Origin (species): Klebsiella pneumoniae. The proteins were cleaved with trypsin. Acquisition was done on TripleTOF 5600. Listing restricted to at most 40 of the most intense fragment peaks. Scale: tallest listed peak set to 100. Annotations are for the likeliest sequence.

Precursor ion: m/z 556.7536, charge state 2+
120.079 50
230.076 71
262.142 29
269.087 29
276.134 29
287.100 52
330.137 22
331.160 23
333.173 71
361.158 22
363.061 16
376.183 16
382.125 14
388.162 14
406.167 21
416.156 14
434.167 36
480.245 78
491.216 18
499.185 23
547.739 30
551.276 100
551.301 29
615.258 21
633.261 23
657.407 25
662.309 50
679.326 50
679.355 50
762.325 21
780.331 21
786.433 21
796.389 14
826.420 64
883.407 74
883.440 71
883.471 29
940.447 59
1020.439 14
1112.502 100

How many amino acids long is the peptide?
Residue count: 10.

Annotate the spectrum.
262.142  y(2) +DK
333.173  y(3) +A
480.245  y(4) +F
551.276  y(5) +A
826.420  y(7) +FQ
883.440  y(8) +G
940.447  y(9) +G
230.076  b(2) +[Carbamidomethyl]-DG
287.100  b(3) +G
434.167  b(4) +F
633.261  b(6) +QA
780.331  b(7) +F
662.309  y(6)-17
269.087  b(3)-18
416.156  b(4)-18
615.258  b(6)-18
762.325  b(7)-18
547.739  precursor-18^2
1112.502  precursor
276.134  FQ internal
120.079  Imm-F

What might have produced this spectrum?
[Carbamidomethyl]-DGGFQAFADK (prob. 90%)

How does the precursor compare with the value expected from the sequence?
The calculated m/z is 556.7540, so the error is -0.7 ppm.

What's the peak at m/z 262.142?
The ion y(2) accounts for m/z 262.142: the last 2 residues (DK), charge 1+.

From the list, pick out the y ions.
y2, y3, y4, y5, y7, y8 and y9.